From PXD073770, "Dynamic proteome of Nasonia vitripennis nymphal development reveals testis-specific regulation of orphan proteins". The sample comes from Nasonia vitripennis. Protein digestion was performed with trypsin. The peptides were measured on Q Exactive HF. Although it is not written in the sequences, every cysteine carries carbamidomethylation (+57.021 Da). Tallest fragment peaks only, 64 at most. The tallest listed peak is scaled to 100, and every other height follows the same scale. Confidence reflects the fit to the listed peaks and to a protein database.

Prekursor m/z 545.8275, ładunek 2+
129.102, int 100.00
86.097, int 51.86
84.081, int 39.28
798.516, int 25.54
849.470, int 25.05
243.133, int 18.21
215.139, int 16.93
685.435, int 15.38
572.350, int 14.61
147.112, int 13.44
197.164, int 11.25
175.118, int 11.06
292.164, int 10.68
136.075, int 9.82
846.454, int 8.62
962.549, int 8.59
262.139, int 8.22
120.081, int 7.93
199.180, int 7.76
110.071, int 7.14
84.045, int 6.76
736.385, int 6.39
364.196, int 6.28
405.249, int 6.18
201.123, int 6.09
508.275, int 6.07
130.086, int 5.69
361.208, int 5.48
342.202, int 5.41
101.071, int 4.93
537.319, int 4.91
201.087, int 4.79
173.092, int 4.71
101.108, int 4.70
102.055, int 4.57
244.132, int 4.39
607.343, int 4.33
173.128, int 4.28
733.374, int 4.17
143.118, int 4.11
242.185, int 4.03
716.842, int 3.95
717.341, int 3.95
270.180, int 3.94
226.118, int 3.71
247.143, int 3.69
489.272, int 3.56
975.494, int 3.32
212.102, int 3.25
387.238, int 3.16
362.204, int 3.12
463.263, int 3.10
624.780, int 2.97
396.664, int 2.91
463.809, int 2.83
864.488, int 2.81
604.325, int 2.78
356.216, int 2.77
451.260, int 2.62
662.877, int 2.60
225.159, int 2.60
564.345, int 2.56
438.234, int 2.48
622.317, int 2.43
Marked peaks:
y1 +K 147.112
y2 +D 262.139
y3 +V 361.208
y4 +F 508.275
y5 +V 607.343
y6 +E 736.385
y7 +L 849.470
y8 +I 962.549
b2 +KI 242.185
y1-H2O 129.102
y1-NH3 130.086
b2-NH3 225.159
a1 101.108
precursor-NH3++ 537.319
int LEV 342.202
int LEVF 489.272
imm. E-H2O 84.045
imm. K-NH3 84.081
imm. L/I 86.097
imm. E 102.055
imm. F 120.081
Suggested sequence: KILEVFVDK (high)
PTMs: none | Chemical formula: C52H87N11O14 | Calculated mass: 1089.6434 Da | Backbone bonds with an ion: 8 of 8 | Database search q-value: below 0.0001 | Taxon: Nasonia vitripennis | Order not shown by the fragments: none
Further peaks fit a co-eluting peptide: IELEELNTK (2+), giving b2 243.133, b3 356.216, y3 362.204, y5 604.325, y6 733.374, y7 846.454, y8 975.494